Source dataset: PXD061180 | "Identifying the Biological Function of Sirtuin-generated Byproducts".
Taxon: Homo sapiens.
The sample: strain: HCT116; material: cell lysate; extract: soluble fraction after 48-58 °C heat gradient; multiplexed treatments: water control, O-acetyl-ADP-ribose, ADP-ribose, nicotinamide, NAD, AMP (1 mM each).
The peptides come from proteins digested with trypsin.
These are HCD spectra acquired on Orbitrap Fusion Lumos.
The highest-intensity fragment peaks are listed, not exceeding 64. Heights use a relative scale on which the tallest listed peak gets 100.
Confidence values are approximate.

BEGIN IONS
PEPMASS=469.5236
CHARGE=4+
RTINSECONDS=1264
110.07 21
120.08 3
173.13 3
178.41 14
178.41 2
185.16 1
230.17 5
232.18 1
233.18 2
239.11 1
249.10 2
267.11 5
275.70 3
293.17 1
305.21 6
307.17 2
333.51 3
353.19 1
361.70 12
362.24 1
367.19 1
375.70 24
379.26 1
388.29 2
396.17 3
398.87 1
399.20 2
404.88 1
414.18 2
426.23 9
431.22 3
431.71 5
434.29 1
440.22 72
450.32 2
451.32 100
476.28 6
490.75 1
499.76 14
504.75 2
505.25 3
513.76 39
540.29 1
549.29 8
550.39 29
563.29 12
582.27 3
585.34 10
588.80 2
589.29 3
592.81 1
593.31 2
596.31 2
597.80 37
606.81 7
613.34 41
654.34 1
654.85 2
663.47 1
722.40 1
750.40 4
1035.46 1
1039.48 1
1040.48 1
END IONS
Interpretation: (+304.21)-GNHHEFVSLVK(+304.21), very strong
Mods: a TMTpro tag on the N-terminus and a TMTpro tag on K11 | Molecular formula: C73[13C]14H137N19[15N]4O22 | Theoretical neutral mass: 1874.0660 Da | Matched intensity: 82% | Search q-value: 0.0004 | Organism: Homo sapiens | Precursor neutral mass: 1874.065 Da
Matched peaks: 110.07 -> imm. H, 120.08 -> imm. F, 239.11 -> internal HE-CO, 249.10 -> internal HE-H2O, 267.11 -> internal HE, 275.70 -> y2^2+, 305.21 -> intact tag, 307.17 -> b3^2+, 362.24 -> b1, 367.19 -> b4-NH3^2+, 375.70 -> b4^2+, 396.17 -> internal HEF-H2O, 404.88 -> b8^3+, 414.18 -> internal HEF, 431.22 -> b5-H2O^2+, 431.71 -> b5-NH3^2+, 434.29 -> y1-NH3, 440.22 -> b5^2+, 451.32 -> y1, 476.28 -> b2, 504.75 -> b6-H2O^2+, 505.25 -> b6-NH3^2+, 513.76 -> b6^2+, 550.39 -> y2, 563.29 -> b7^2+, 585.34 -> a3, 596.31 -> b3-NH3, 597.80 -> b8-H2O^2+, 606.81 -> b8^2+, 613.34 -> b3, 654.34 -> b9-H2O^2+, 654.85 -> b9-H2O^2+ isotope, 663.47 -> y3, 722.40 -> a4, 750.40 -> b4